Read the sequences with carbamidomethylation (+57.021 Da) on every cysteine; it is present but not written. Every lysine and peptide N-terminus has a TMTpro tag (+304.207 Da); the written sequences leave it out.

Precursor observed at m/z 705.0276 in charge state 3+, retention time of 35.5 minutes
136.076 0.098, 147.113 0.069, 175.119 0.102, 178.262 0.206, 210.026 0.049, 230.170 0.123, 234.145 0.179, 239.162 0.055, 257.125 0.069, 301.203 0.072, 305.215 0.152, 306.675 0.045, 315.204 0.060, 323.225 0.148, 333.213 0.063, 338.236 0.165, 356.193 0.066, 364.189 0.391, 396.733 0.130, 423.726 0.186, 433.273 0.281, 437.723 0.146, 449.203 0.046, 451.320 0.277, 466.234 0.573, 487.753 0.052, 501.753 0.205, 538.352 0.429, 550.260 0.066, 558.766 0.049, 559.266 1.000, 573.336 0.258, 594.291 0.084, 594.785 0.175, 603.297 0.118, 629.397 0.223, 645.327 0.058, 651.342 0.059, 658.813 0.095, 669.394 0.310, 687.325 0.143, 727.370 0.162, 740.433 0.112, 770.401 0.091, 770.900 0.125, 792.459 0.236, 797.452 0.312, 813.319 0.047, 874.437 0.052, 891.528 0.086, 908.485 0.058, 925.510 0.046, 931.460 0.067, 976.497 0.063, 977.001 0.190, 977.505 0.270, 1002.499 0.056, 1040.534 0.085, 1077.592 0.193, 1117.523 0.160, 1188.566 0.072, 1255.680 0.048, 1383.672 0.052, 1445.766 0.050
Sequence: HRNEEM(ox)AQAM(ox)QK
Est. probability: 65%
Precursor neutral mass: 2112.061 Da
Peaks accounted for:
- y1, 451.320
- b6-H2O^2, 550.260
- b6^2, 559.266
- b7^2, 594.785
- b8^2, 658.813
- y4, 797.452
- y5-NH3, 908.485
- y5, 925.510
- b6, 1117.523
- b7, 1188.566
- y9-H2O, 1383.672

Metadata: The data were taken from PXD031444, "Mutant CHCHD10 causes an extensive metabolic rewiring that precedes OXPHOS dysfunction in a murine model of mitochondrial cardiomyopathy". The sample under study is from Mus musculus. Experimental condition: material: heart. Enzyme: trypsin. Fragmentation by HCD; spectra measured on Orbitrap Fusion Lumos.